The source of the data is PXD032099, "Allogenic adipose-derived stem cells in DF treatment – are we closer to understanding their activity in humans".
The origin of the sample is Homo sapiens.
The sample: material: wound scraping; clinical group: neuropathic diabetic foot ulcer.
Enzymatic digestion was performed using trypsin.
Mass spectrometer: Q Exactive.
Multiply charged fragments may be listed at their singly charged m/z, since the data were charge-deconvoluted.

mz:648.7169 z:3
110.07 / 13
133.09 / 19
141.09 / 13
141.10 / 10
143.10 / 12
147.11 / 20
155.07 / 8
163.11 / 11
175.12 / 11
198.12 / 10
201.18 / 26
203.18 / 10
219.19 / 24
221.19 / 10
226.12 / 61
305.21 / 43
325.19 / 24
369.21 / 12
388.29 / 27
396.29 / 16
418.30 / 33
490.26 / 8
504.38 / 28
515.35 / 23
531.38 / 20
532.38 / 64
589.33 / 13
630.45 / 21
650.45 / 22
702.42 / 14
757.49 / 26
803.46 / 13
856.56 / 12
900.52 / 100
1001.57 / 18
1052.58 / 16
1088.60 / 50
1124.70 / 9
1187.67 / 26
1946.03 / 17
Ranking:
#1 K[+304.2054]VPQVSTPTLVEVSR, fairly confident
#2 [+304.2054]-KVPQVSTPTLVEVSR, doubtful
Too few site-determining ions to place the modification firmly.
PTMs: an iTRAQ 8-plex tag on K1 | Calculated monoisotopic mass: 1943.1358 Da | Precursor mass error: -3.6 ppm | Bonds covered: 10 of 14 | Measured neutral mass: 1943.129 Da
Peak annotations, taking the likeliest candidate:
175.12,y1+ +R
490.26,y4+ +EVS
589.33,y5+ +V
702.42,y6+ +L
803.46,y7+ +T
900.52,y8+ +P
1001.57,y9+ +T
1088.60,y10+ +S
1187.67,y11+ +V
532.38,b2+ +K[+304.2054]V
757.49,b4+ +PQ
856.56,b5+ +V
515.35,b2-NH3+
504.38,a2+
198.12,internal PQ-CO
226.12,internal PQ
325.19,internal VPQ
305.21,cleaved tag